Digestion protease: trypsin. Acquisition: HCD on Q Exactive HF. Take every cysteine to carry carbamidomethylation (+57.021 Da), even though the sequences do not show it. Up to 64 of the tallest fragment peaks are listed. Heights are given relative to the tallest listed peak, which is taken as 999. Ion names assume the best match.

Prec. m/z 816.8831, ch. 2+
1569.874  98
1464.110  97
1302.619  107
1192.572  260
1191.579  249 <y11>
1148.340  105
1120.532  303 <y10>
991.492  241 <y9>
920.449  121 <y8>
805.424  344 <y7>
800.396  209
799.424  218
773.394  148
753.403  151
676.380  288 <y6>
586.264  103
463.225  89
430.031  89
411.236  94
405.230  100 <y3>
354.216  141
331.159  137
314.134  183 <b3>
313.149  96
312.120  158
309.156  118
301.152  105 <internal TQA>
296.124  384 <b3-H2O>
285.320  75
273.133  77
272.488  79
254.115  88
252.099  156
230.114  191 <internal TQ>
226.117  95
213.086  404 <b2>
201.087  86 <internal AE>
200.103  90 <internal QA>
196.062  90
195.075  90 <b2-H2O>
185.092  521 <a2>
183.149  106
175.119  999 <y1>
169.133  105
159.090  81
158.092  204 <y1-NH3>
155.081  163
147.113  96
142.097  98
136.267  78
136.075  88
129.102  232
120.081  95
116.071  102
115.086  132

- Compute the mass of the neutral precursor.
  It is 1631.752 Da, since (m/z − 1.00728) × 2 gives that value.

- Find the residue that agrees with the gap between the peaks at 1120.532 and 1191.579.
  That is a gap of 71.047, so it matches alanine (A) (residue mass 71.037).

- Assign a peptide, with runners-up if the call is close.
  * DPTQAEADEGTIMVR [near certain, 99%]